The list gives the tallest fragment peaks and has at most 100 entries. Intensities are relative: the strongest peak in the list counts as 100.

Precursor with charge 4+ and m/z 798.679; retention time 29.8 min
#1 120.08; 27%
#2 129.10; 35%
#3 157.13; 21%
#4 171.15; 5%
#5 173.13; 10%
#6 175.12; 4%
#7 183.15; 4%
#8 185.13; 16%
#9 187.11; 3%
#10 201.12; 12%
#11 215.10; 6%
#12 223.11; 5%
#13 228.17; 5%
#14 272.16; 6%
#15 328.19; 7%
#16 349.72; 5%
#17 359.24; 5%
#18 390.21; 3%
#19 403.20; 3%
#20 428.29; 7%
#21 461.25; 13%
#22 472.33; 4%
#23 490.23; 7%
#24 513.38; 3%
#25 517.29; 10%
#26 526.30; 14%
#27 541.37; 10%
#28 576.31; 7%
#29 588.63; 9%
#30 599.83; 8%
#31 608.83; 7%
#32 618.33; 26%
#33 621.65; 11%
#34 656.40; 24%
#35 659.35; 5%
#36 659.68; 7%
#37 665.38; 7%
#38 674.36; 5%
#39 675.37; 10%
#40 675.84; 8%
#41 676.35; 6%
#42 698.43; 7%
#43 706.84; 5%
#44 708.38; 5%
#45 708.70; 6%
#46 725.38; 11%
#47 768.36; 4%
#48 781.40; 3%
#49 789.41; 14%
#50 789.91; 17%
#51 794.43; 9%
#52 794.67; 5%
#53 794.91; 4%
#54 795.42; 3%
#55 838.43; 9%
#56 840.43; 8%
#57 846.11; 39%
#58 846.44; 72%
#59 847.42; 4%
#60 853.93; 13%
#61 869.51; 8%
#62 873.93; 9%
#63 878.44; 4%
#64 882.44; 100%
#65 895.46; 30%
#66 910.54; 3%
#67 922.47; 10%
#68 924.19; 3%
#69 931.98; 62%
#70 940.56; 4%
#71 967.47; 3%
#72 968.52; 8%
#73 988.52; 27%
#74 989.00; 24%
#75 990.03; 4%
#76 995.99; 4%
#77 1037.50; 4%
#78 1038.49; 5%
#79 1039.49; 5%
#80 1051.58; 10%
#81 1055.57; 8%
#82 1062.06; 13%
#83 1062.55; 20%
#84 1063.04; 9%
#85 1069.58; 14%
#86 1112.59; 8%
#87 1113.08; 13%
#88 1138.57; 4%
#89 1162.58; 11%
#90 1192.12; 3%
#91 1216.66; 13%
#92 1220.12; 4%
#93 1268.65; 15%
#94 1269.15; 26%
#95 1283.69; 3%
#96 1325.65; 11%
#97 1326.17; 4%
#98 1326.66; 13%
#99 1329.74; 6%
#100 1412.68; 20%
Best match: KVTVLDPGGTTFLVGEQVDKGEFRVENTR
Est. probability: 99%
PTMs: none
Chemical formula: C140H227N39O46
Matched intensity: 62%
Bonds covered: 18 of 28
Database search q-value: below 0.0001
Protein: DNA-directed RNA polymerase subunit beta' (rpoC, Q727C6)
Position in protein: 1251-1279
Ion assignments: imm. F (120.08) | VT-CO internal (173.13) | y1 (175.12) | VD-CO internal (187.11) | VT internal (201.12) | VD internal (215.10) | b2 (228.17) | VLD internal (328.19) | y3 (390.21) | b4 (428.29) | y7^2+ (461.25) | a5 (513.38) | b11-H2O^2+ (526.30) | b5 (541.37) | y15^3+ (588.63) | b12-H2O^2+ (599.83) | b12^2+ (608.83) | y5 (618.33) | y16^3+ (621.65) | b6 (656.40) | y17^3+ (659.35) | y17^3+ 13C (659.68) | b13^2+ (665.38) | y11^2+ (675.84) | y18^3+ (708.38) | y12^2+ (725.38) | y13^2+ (789.41) | y13^2+ 13C (789.91) | prec-NH3^4+ (794.43) | y23^3+ (846.11) | y23^3+ 13C (846.44) | y14^2+ (853.93) | y15-NH3^2+ (873.93) | y15^2+ (882.44) | y16^2+ (931.98) | y17^2+ (988.52) | b11-H2O (1051.58) | y18^2+ (1062.06) | b11 (1069.58) | y19^2+ (1112.59) | b12 (1216.66) | y22^2+ (1220.12) | y23^2+ (1268.65) | y23^2+ 13C (1269.15) | y24^2+ (1326.17) | b13 (1329.74)

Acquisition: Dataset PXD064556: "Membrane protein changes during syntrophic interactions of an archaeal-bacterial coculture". The study covers Nitratidesulfovibrio vulgaris str. Hildenborough and Methanococcus maripaludis S2. Conditions of this sample: material: whole cells; medium: CCMA medium, anaerobic, 37 °C; time: stationary phase. Proteolysis: trypsin. Instrument = Orbitrap Exploris 480; fragmentation = HCD.